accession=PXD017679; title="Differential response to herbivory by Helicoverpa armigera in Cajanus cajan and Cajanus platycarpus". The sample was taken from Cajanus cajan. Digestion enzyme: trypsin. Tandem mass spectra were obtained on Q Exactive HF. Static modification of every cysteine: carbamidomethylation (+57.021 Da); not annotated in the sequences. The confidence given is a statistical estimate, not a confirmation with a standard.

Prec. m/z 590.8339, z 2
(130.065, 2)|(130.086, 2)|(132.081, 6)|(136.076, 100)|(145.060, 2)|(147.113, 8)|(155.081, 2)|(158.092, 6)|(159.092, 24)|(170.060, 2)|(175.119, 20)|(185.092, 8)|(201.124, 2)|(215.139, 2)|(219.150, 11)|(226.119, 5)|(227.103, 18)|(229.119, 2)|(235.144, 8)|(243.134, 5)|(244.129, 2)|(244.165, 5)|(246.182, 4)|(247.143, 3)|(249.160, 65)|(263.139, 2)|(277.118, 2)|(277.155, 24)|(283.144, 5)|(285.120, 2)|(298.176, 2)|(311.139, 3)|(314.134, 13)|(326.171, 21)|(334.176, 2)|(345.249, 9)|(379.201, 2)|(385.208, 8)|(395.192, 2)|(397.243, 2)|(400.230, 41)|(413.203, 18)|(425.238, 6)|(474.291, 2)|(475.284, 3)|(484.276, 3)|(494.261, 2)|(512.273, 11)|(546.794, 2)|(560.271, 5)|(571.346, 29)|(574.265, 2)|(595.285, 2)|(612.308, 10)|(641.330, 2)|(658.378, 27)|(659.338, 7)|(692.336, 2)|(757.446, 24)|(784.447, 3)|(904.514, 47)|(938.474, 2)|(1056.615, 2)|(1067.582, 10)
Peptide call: IYFVSPEVVK [99%]
Chemical formula: C58H89N11O15; Calculated monoisotopic mass: 1179.6540 Da; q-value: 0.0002; Protein: aspartate carbamoyltransferase (KK1_006063, A0A151U2I2); Stretches of unproven order: none
Explained peaks: 130.086 -> y1-NH3, 136.076 -> imm. Y, 147.113 -> y1, 185.092 -> int SP, 201.124 -> int EV-CO, 219.150 -> int FV-CO, 227.103 -> int PE, 229.119 -> int EV, 246.182 -> y2, 247.143 -> int FV, 249.160 -> a2, 277.155 -> b2, 283.144 -> int YF-CO, 311.139 -> int YF, 314.134 -> int SPE, 326.171 -> int PEV, 334.176 -> int FVS, 345.249 -> y3, 413.203 -> int VSPE, 425.238 -> int PEVV, 474.291 -> y4, 571.346 -> y5, 658.378 -> y6, 757.446 -> y7, 904.514 -> y8, 1067.582 -> y9